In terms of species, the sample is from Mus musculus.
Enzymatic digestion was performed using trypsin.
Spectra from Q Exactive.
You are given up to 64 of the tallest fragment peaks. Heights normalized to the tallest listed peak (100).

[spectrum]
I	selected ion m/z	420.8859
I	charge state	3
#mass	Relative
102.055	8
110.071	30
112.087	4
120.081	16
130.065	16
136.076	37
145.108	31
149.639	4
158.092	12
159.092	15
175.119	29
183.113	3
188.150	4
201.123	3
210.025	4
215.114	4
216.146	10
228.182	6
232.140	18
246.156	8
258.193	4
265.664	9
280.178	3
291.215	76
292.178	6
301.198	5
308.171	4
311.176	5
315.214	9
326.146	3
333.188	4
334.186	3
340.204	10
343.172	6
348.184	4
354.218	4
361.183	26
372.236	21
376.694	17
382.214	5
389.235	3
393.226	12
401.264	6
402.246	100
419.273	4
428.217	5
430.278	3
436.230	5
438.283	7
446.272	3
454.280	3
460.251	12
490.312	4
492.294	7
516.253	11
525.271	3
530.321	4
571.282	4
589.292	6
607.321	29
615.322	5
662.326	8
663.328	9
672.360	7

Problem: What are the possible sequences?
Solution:
* (+144.10)-AVGWNEVEGR: 0.99

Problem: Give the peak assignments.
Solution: 145.108 is intact tag, 175.119 is y(1), 361.183 is y(3), 372.236 is b(3), 232.140 is y(2), 159.092 is W immonium, 158.092 is y(1)-NH3, 460.251 is y(4), 216.146 is b(1), 315.214 is b(2), 102.055 is E immonium, 672.360 is b(5), 589.292 is y(5), 343.172 is y(3)-H2O, 215.114 is y(2)-NH3, 112.087 is R-NH3 immonium, 188.150 is a(1), 571.282 is y(5)-H2O

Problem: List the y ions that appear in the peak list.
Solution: y1, y2, y3, y4 and y5.

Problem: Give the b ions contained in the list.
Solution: b1, b2, b3 and b5.

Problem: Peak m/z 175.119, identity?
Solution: The ion y(1) gives the peak at m/z 175.119; it corresponds to the last residue (R), charge 1+.